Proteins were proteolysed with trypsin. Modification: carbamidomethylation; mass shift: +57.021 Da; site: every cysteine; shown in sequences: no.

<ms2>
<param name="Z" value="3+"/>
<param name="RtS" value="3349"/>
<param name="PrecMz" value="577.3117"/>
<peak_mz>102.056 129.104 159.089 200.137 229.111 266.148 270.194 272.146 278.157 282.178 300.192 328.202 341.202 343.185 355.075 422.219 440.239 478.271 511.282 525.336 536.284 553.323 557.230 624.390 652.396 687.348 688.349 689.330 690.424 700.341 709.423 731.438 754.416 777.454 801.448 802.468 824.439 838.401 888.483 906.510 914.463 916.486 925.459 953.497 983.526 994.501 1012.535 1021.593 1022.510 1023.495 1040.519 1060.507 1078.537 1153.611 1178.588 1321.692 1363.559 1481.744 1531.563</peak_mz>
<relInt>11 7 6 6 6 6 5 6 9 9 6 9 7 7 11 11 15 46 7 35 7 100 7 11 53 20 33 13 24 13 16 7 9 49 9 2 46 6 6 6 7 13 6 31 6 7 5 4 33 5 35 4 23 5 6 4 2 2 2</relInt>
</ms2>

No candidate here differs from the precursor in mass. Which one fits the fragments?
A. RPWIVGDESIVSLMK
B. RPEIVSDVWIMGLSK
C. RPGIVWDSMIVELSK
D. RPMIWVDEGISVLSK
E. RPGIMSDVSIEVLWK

It's A: RPWIVGDESIVSLMK.

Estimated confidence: almost certain, 99%
Fragment annotation: y2 = 278.16, y4 = 478.27, y6 = 690.42, y7 = 777.45, y8 = 906.51, y9++ = 511.28, y10 = 1078.54, b3 = 440.24, b4 = 553.32, b5 = 652.40, b6 = 709.42, b7 = 824.44, b8 = 953.50, b9 = 1040.52, b10 = 1153.61, y1-H2O = 129.10, y8-H2O = 888.48, y10-H2O = 1060.51, b3-H2O = 422.22, b4-NH3 = 536.28, b9-H2O = 1022.51, b9-NH3 = 1023.50, b12-H2O = 1321.69, a4 = 525.34, a9 = 1012.54, int. SIV-H2O = 282.18, int. SIV = 300.19, E immonium = 102.06, W immonium = 159.09